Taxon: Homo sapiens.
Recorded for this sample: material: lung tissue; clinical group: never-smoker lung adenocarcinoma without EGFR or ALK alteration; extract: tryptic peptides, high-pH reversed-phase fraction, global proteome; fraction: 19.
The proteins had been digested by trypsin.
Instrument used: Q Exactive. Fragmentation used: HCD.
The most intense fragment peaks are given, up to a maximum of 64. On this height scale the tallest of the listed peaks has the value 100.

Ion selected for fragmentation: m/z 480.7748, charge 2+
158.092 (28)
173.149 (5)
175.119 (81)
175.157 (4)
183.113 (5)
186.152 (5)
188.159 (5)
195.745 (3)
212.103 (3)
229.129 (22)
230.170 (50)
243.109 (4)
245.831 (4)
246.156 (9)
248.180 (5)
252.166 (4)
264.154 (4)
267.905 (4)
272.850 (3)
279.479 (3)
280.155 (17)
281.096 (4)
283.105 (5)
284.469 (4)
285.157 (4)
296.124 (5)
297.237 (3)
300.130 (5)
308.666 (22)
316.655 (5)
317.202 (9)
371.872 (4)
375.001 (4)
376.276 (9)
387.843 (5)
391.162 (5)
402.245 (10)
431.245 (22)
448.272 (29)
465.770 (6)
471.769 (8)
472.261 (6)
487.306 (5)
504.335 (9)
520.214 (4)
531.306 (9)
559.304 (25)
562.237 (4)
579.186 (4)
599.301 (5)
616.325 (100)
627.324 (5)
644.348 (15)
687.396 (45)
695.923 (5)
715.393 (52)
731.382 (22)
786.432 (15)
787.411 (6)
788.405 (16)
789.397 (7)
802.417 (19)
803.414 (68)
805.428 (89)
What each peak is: 175.119 y1 | 246.156 y2 | 402.245 y4 | 644.348 y6 | 317.202 b1 | 431.245 b2 | 559.304 b3 | 616.325 b4 | 715.393 b5 | 786.432 b6 | 158.092 y1-NH3 | 229.129 y2-NH3 | 627.324 y6-NH3 | 599.301 b4-NH3 | 531.306 a3 | 687.396 a5 | 471.769 parent-H2O(2+) | 472.261 parent-NH3(2+) | 243.109 internal NQ | 285.157 internal QGV | 300.130 internal NQG | 230.170 cleaved tag
First choice: [+229.1629]-SNQGVAR
Probability: 0.95
Mods: a TMT 6/10/11-plex tag on the N-terminus
Molecular formula: C36[13C]4H70N13[15N]O13
Calculated monoisotopic mass: 959.5351 Da
Intensity explained: 54%
Bonds covered: 6 of 6
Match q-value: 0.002
Organism: Homo sapiens